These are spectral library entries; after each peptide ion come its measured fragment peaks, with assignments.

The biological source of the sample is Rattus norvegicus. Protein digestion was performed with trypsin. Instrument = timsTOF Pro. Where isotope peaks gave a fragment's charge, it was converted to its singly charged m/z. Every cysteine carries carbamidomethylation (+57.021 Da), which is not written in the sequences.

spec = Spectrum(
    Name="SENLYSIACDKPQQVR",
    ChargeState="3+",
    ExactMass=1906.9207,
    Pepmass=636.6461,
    peaks=[(272.157, 5, "internal-SIA"), (284.155, 3), (331.122, 16, "b3"), (335.118, 3), (346.172, 3), (391.195, 8, "internal-NLY"), (392.184, 3), (398.198, 5), (426.197, 4, "b4-H2O"), (444.205, 16, "b4"), (450.168, 4), (457.559, 4), (483.648, 4), (484.315, 5), (486.265, 3), (488.164, 5), (499.587, 14), (500.260, 5), (516.249, 5), (524.532, 3), (552.261, 6), (558.267, 6), (560.552, 5), (563.924, 4), (571.945, 8), (583.603, 5), (583.732, 3), (587.295, 7), (590.242, 7, "b5-NH3"), (604.623, 3), (616.292, 7), (625.296, 5), (627.357, 25, "y5"), (631.377, 3), (632.309, 8), (641.270, 6), (643.320, 5), (653.333, 3), (681.272, 3), (692.022, 4), (706.313, 4), (709.908, 4), (737.376, 4), (737.849, 7), (749.392, 4), (790.845, 3), (811.860, 4), (828.396, 3), (847.949, 5), (852.403, 4), (855.866, 5), (910.946, 5, "y15^2"), (915.455, 4), (916.445, 3), (918.449, 4), (1101.541, 20, "y9"), (1214.630, 28, "y10"), (1301.659, 93, "y11"), (1464.718, 100, "y12"), (1577.811, 23, "y13"), (1674.835, 8, "y14-NH3"), (1675.749, 6), (1691.846, 42, "y14"), (1890.915, 23)]
)
Match confidence: 0.99